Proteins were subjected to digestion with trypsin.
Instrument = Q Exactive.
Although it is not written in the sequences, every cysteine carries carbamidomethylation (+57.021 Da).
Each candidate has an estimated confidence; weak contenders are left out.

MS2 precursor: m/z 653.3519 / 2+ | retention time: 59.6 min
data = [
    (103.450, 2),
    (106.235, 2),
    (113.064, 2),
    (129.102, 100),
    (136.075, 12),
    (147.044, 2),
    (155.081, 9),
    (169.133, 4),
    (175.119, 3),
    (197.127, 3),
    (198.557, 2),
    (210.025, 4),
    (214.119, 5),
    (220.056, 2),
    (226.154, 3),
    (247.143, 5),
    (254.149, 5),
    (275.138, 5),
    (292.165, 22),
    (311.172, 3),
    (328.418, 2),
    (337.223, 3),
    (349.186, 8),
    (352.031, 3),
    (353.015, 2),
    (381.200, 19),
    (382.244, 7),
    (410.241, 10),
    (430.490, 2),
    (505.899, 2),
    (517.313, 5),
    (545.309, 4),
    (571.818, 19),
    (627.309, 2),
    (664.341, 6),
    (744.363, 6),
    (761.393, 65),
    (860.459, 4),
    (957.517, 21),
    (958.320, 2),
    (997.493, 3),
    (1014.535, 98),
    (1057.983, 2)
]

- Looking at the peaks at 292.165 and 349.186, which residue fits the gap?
  The difference is 57.021, which corresponds to glycine (G), residue mass 57.021.

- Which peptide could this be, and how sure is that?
  #1 YKGPVPPQYTR (high, 99%)

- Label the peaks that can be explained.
  * 136.075 = imm(Y)
* 155.081 = int(GP)
* 169.133 = int(PV-CO)
* 175.119 = y1
* 197.127 = int(PV)
* 254.149 = int(GPV)
* 275.138 = b2-NH3
* 292.165 = b2
* 349.186 = b3
* 381.200 = y6^2
* 382.244 = int(KGPV)
* 517.313 = a5
* 545.309 = b5
* 571.818 = y10^2
* 664.341 = y5
* 744.363 = y6-NH3
* 761.393 = y6
* 860.459 = y7
* 957.517 = y8
* 1014.535 = y9

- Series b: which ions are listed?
  b2, b3 and b5.

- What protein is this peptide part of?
  Uncharacterized protein (C3747_31g243, A0A2V2X2M0, Trypanosoma cruzi), residues 54 to 64.